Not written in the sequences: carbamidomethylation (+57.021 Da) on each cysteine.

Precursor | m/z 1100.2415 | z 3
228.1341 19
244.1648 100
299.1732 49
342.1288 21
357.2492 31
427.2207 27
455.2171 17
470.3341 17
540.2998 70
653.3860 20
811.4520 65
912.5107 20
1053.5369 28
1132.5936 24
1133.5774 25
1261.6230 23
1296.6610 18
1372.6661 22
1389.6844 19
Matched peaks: 244.1648 -> y2, 357.2492 -> y3, 470.3341 -> y4, 811.4520 -> y7, 912.5107 -> y8, 1132.5936 -> y10, 1261.6230 -> y11, 1389.6844 -> y12, 427.2207 -> b4, 540.2998 -> b5, 653.3860 -> b6, 1053.5369 -> b10, 1372.6661 -> y12-NH3, 342.1288 -> int. PED
Putative peptide: SPLELIDLGDIELLM(+15.99)LQQEGYTPEDILPK
Est. probability: 90%
Lower-ranked matches: n/a
Mods: oxidation on M15 | Formula: C148H240N32O50S | Calculated mass: 3297.6942 Da | Explained intensity: 79% | Bond coverage: 12 of 28 | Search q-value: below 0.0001 | Protein's organism: Streptococcus mutans | Measured neutral mass: 3297.703 Da | Stretches of unproven order: S1-E4, D7-D10, I11-Q17, G20-Y21, P23-D25, P28-K29

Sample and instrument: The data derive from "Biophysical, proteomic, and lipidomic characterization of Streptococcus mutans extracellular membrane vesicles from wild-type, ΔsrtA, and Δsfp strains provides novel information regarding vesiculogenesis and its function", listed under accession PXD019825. Source species: Streptococcus mutans serotype C. Recorded for this sample: material: cytoplasmic membrane; medium: Terleckyj defined medium; genotype: srtA deletion. Protein digestion was performed with trypsin. Mass spectrometer: Q Exactive HF.